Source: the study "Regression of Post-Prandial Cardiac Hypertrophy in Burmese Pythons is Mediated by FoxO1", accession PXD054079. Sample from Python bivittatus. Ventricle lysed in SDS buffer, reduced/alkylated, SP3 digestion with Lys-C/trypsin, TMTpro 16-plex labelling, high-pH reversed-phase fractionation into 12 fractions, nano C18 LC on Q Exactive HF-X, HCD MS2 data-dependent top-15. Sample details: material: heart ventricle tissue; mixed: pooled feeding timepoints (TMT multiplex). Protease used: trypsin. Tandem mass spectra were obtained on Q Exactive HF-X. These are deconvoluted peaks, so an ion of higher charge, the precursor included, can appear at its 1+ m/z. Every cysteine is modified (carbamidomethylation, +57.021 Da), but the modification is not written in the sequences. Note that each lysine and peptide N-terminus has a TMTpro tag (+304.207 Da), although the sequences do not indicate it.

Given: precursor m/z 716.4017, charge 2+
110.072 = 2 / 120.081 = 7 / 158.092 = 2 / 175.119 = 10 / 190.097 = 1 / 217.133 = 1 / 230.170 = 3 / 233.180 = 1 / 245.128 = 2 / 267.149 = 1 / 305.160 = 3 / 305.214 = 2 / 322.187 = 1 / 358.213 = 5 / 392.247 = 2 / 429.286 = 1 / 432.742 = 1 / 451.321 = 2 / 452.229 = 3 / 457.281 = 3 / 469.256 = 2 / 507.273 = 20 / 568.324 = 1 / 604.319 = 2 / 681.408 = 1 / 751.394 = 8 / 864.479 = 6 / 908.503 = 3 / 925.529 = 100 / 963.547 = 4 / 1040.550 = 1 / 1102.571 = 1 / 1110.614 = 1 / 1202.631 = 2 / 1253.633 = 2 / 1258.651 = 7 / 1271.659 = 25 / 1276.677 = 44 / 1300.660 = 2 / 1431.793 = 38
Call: SDPFLVFFR
ID confidence: high, 99%
Modifications: only the fixed ones; Precursor error: +0.4 ppm; Share of listed intensity explained: 70%; Cleavages seen: 7 of 8; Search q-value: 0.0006; Source protein: Copine-8 (LOC103058489, A0A9F5J1B4); Location: 212-220; Species: Python bivittatus; Precursor neutral mass: 1430.789 Da; Order taken from the database: P3-F4
Peak identities: [(120.081, "imm. F"), (158.092, "y1-NH3"), (175.119, "y1"), (217.133, "internal-PF-CO"), (245.128, "internal-PF"), (305.160, "y2-NH3"), (305.214, "cleaved tag"), (322.187, "y2"), (358.213, "internal-PFL"), (392.247, "b1"), (452.229, "y3-NH3"), (457.281, "internal-PFLV"), (469.256, "y3"), (507.273, "b2"), (568.324, "y4"), (681.408, "y5"), (751.394, "b4"), (864.479, "b5"), (908.503, "y7-NH3"), (925.529, "y7"), (963.547, "b6"), (1040.550, "y8"), (1110.614, "b7"), (1431.793, "p")]